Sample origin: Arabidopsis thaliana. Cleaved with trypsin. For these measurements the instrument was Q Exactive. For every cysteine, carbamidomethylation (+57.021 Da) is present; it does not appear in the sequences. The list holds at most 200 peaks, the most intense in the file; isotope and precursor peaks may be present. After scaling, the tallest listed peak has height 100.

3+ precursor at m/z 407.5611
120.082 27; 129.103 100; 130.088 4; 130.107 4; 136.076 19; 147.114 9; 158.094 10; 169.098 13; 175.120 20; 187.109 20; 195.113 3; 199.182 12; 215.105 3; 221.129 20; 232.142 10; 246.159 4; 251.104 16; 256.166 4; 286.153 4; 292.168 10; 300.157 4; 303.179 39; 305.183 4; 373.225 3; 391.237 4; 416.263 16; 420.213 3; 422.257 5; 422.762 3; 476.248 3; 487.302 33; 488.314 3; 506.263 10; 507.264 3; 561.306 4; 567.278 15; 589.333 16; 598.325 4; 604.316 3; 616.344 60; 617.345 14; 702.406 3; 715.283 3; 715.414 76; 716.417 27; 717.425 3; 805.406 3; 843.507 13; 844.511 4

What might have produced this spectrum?
1. VDYKVEAIAGR: near certain

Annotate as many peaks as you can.
715.414 is y7, 616.344 is y6, 303.179 is y3, 487.302 is y5, 716.417 is y7 iso1, 175.120 is y1, 187.109 is a2, 136.076 is imm(Y), 416.263 is y4, 617.345 is y6 iso1, 843.507 is y8, 506.263 is b4, 292.168 is internal YK, 158.094 is y1-NH3, 232.142 is y2, 422.257 is y8^2, 286.153 is y3-NH3, 300.157 is internal VEA, 391.237 is internal YKV, 256.166 is internal AIA, 844.511 is y8 iso1, 561.306 is y10^2, 422.762 is y8^2 iso1, 805.406 is b7, 215.105 is b2, 717.425 is y7 iso2, 507.264 is b4 iso1